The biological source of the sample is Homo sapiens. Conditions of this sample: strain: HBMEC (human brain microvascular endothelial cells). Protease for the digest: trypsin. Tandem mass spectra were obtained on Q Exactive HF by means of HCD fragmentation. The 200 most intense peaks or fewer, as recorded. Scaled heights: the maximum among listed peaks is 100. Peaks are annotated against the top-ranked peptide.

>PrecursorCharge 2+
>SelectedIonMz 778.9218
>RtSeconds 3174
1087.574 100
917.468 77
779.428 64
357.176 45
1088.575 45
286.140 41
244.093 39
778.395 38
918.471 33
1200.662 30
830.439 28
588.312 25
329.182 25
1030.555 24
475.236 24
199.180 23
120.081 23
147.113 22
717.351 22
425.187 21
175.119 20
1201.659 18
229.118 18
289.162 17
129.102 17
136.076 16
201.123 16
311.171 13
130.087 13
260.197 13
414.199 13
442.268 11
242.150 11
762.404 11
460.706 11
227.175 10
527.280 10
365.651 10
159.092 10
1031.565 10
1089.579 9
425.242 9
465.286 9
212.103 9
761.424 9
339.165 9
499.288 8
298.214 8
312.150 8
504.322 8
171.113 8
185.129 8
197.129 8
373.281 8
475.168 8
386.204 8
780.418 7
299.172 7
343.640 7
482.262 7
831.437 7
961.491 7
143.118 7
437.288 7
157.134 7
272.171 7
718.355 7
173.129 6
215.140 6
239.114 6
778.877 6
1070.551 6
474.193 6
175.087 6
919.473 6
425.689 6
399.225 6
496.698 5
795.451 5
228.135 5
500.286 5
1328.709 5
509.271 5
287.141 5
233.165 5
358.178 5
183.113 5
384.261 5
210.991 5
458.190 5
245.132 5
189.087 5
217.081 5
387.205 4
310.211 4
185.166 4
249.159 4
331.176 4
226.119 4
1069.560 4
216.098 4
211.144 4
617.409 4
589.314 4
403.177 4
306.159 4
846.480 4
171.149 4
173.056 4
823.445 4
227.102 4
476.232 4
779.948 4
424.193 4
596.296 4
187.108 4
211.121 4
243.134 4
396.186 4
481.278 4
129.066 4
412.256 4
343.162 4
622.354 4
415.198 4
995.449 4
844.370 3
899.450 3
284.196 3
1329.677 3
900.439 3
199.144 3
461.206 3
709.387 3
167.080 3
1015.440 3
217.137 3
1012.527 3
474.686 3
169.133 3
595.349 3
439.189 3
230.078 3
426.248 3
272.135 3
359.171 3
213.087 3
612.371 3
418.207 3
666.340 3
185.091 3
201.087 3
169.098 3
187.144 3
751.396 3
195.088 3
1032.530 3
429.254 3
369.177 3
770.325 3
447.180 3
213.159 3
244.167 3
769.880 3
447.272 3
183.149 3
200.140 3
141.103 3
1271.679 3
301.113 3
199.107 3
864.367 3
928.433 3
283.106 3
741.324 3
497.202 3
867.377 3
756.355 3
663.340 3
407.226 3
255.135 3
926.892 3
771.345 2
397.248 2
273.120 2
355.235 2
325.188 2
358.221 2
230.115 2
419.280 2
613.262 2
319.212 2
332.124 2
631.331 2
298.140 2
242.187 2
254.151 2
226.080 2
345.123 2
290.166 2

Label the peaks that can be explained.
* 175.119 = y1 +R
* 289.162 = y2 +N
* 418.207 = y3 +E
* 588.312 = y5 +IG
* 717.351 = y6 +E
* 830.439 = y7 +L
* 917.468 = y8 +S
* 1030.555 = y9 +L
* 1087.574 = y10 +G
* 1200.662 = y11 +L
* 1271.679 = y12 +A
* 1328.709 = y13 +G
* 229.118 = b2 +LD
* 286.140 = b3 +G
* 357.176 = b4 +A
* 527.280 = b6 +LG
* 272.135 = y2-NH3
* 899.450 = y8-H2O
* 900.439 = y8-NH3
* 1069.560 = y10-H2O
* 1070.551 = y10-NH3
* 339.165 = b4-H2O
* 509.271 = b6-H2O
* 622.354 = b7-H2O
* 709.387 = b8-H2O
* 201.123 = a2
* 329.182 = a4
* 499.288 = a6
* 129.066 = int GA
* 143.118 = int LG-CO
* 157.134 = int AL-CO
* 171.113 = int LG
* 173.056 = int DG
* 185.129 = int AL
* 215.140 = int LE-CO
* 216.098 = int EN-CO
* 226.080 = int EN-H2O
* 242.150 = int GAL
* 243.134 = int LE
* 244.093 = int EN
* 283.106 = int GEN-H2O
* 284.196 = int LGL
* 299.172 = int GALG
* 301.113 = int GEN
* 355.235 = int ALGL
* 414.199 = int IGEN
* 287.141 = b3 isotope
* 290.166 = y2 isotope
* 358.178 = b4 isotope
* 589.314 = y5 isotope
* 718.355 = y6 isotope
* 831.437 = y7 isotope
* 918.471 = y8 isotope
* 919.473 = y8 2nd isotope
* 1031.565 = y9 isotope
* 1088.575 = y10 isotope
* 1089.579 = y10 2nd isotope
* 1201.659 = y11 isotope

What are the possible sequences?
LDGALGLSLEIGENR
Reliability: 99%

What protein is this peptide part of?
PIH1 domain-containing protein 1 (PIH1D1, Q9NWS0), residues 229 to 243.

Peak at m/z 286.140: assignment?
m/z: 286.140 | Ion: b3 | Description: the first 3 residues (LDG), charge 1+

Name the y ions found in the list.
y1, y2, y3, y5, y6, y7, y8, y9, y10, y11, y12 and y13.